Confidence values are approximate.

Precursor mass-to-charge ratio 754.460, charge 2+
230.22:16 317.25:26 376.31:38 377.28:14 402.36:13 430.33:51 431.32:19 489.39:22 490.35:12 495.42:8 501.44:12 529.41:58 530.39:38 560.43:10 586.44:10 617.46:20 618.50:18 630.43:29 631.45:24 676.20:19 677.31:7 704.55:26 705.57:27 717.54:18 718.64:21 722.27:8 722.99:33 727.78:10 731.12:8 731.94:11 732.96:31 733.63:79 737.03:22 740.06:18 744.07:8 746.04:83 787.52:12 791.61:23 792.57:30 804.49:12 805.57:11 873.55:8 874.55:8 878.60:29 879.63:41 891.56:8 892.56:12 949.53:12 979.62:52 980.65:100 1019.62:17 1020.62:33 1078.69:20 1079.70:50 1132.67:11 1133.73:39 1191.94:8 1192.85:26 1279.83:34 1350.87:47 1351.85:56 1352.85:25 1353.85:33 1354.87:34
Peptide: (tmt)-SLVTSSSGALK(tmt)
Assignment confidence: firm, 99%
PTMs: a TMT 6/10/11-plex tag on the N-terminus and a TMT 6/10/11-plex tag on K11
Formula: C60[13C]8H120N14[15N]2O21
Theoretical neutral mass: 1506.9023 Da
Cleavages seen: 10 of 10
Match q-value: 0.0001
Observed mass: 1506.905 Da
Assignments:
230.22 16 unassigned
317.25 26 b1
376.31 38 y1
377.28 14 unassigned
402.36 13 a2
430.33 51 b2
431.32 19 b2 M+1
489.39 22 y2
490.35 12 unassigned
495.42 8 unassigned
501.44 12 a3
529.41 58 b3
530.39 38 unassigned
560.43 10 y3
586.44 10 unassigned
617.46 20 y4
618.50 18 unassigned
630.43 29 b4
631.45 24 unassigned
676.20 19 unassigned
677.31 7 unassigned
704.55 26 y5
705.57 27 unassigned
717.54 18 b5
718.64 21 unassigned
722.27 8 unassigned
722.99 33 unassigned
727.78 10 unassigned
731.12 8 unassigned
731.94 11 unassigned
732.96 31 unassigned
733.63 79 unassigned
737.03 22 unassigned
740.06 18 unassigned
744.07 8 unassigned
746.04 83 unassigned
787.52 12 unassigned
791.61 23 y6
792.57 30 unassigned
804.49 12 b6
805.57 11 unassigned
873.55 8 b7-H2O
874.55 8 unassigned
878.60 29 y7
879.63 41 unassigned
891.56 8 b7
892.56 12 unassigned
949.53 12 unassigned
979.62 52 y8
980.65 100 unassigned
1019.62 17 b9
1020.62 33 unassigned
1078.69 20 y9
1079.70 50 unassigned
1132.67 11 b10
1133.73 39 unassigned
1191.94 8 y10
1192.85 26 unassigned
1279.83 34 unassigned
1350.87 47 unassigned
1351.85 56 unassigned
1352.85 25 unassigned
1353.85 33 unassigned
1354.87 34 unassigned

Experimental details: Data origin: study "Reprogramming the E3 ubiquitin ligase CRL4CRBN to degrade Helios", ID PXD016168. Sample origin: Homo sapiens. The sample: run type: fraction series; strain: Jurkat; material: cells; health: T-cell acute lymphoblastic leukemia cell line; time: 4 hours; tmt channels: vehicle (DMSO) x3, ALV1 1 µM, ALV2 1 µM; fraction: 12. Proteins were proteolysed with trypsin. For these measurements the instrument was Orbitrap Fusion Lumos and fragmentation was done by CID. Expect fragment mass errors of up to 0.5 m/z.